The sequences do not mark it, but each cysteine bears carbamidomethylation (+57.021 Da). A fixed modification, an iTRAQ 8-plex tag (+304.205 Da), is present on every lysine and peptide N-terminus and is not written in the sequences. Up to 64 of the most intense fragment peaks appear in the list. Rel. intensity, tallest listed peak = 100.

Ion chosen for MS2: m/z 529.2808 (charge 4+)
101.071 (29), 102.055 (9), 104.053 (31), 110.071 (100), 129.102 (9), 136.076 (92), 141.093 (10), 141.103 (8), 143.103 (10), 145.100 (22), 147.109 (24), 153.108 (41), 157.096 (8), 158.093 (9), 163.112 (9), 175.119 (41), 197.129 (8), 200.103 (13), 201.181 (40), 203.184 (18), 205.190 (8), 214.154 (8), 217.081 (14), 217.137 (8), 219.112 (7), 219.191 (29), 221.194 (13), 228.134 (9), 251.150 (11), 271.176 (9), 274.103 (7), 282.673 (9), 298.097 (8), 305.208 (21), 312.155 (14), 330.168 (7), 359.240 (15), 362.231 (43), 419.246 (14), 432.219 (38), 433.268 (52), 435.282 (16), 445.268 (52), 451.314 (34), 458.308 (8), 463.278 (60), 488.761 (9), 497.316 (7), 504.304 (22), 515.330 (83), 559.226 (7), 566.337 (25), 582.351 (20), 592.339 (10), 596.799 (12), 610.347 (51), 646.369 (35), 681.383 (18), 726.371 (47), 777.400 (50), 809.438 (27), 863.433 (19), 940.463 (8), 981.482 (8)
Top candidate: GTFAQLSELHCDK (confidence 99%)
Mods: only the fixed ones | Monoisotopic mass: 2113.1087 Da | Precursor error: -6.9 ppm | Share of listed intensity explained: 41% | Order not fixed by the main ion series: S7-E8
Peak annotations: y1+ +K at 451.314; y2+ +D at 566.337; y3+ +C at 726.371; y4+ +H at 863.433; y4++ at 432.219; y5++ +L at 488.761; y7++ +SE at 596.799; b1+ +G at 362.231; b2+ +T at 463.278; b3+ +F at 610.347; b4+ +A at 681.383; b5+ +Q at 809.438; b2-H2O+ at 445.268; b3-H2O+ at 592.339; a2+ at 435.282; a3+ at 582.351; imm(Q) at 101.071; imm(E) at 102.055; imm(H) at 110.071

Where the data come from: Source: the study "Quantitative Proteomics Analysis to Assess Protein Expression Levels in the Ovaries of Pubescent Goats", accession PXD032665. In terms of species, the sample is from Capra hircus. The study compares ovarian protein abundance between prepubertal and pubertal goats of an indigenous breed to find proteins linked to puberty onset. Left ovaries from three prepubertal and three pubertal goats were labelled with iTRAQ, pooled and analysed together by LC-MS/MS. Sample conditions: strain: Anhui white goat; material: ovary; itraq mix: prepubertal and pubertal ovaries. Digestion protease: trypsin. Instrument for these spectra: Q Exactive HF.